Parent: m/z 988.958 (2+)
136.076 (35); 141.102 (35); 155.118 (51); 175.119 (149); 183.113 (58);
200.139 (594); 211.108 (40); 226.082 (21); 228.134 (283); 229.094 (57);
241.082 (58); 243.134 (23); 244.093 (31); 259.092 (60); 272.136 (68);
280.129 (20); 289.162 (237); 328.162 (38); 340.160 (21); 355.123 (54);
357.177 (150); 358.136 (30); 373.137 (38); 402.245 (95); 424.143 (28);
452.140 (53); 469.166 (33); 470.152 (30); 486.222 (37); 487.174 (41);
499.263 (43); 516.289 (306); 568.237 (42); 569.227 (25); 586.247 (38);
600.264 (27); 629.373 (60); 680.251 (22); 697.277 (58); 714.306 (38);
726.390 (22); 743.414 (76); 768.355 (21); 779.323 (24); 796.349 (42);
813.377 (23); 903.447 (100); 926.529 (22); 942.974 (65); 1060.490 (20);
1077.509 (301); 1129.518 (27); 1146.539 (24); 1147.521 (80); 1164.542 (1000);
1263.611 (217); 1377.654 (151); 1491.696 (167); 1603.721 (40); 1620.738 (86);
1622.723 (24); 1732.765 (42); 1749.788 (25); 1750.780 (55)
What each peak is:
ion	m/z
y1	175.119
a2	200.139
b2-NH3	211.108
internal EN-H2O	226.082
b2	228.134
internal NN	229.094
internal EE-H2O	241.082
internal IE	243.134
internal EN	244.093
internal EE	259.092
y2-NH3	272.136
y2	289.162
internal NNV	328.162
internal EEN-H2O	355.123
b3	357.177
internal ENN	358.136
internal EEN	373.137
y3	402.245
b4	486.222
y4-NH3	499.263
y4	516.289
b5	600.264
y5	629.373
b6-NH3	697.277
b6	714.306
y6-NH3	726.390
y6	743.414
b7-NH3	796.349
b7	813.377
y7	903.447
y9-NH3	1060.490
y9	1077.509
y10-H2O	1146.539
y10-NH3	1147.521
y10	1164.542
y11	1263.611
y12	1377.654
y13	1491.696
y14-NH3	1603.721
y14	1620.738
y15-NH3	1732.765
y15	1749.788
Putative peptide: NIEENNVSSSC(+57.02)NININR
Match confidence: secure, 99%
Modified residues: carbamidomethylation on C11; Formula: C77H129N27O32S; Share of listed intensity explained: 87%; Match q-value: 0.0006; Observed mass: 1975.901 Da

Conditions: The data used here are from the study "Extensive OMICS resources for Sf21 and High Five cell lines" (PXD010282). The study's record names Spodoptera frugiperda and Trichoplusia ni. The sample: strain: Sf21; material: cells; extract: tryptic peptides, high pH reversed-phase prefractionated; method: MaxQuant Andromeda peak list, HCD FTMS. The peptides result from digestion with trypsin. Note that fragments of known charge are reported as if singly charged.